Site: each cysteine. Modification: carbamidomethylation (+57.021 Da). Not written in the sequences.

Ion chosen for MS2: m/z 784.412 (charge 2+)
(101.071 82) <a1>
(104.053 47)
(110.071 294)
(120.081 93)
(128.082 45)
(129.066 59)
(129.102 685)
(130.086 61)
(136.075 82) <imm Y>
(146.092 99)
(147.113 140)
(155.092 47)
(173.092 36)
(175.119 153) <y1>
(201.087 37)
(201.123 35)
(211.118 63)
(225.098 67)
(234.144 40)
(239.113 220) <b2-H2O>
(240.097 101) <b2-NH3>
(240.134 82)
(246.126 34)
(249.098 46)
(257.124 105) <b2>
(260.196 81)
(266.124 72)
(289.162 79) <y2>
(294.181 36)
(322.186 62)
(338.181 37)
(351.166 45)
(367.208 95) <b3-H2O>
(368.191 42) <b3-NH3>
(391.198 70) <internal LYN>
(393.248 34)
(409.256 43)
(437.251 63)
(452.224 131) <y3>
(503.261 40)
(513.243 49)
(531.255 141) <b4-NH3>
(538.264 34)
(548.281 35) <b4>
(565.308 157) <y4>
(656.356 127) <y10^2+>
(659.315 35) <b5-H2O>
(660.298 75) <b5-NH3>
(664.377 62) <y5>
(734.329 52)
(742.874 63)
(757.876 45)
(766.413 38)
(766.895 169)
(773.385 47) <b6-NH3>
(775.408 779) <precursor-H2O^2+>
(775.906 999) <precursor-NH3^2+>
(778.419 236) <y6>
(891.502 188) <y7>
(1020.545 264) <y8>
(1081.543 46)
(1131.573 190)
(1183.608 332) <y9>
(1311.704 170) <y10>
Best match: QQKYEINVLYNR, 99%
Modifications: none; Calculated monoisotopic mass: 1566.8154 Da; Share of listed intensity explained: 60%; Cleavages seen: 10 of 11; Protein match: Troponin T, slow skeletal muscle (TNNT1, P13805)

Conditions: Sampled organism(s): Homo sapiens. Recorded for this sample: method: strong cation exchange fractionation; extract: strong cation exchange peptide fraction; fraction: SCX fraction X. Digestion enzyme: trypsin. Fragmentation method: HCD.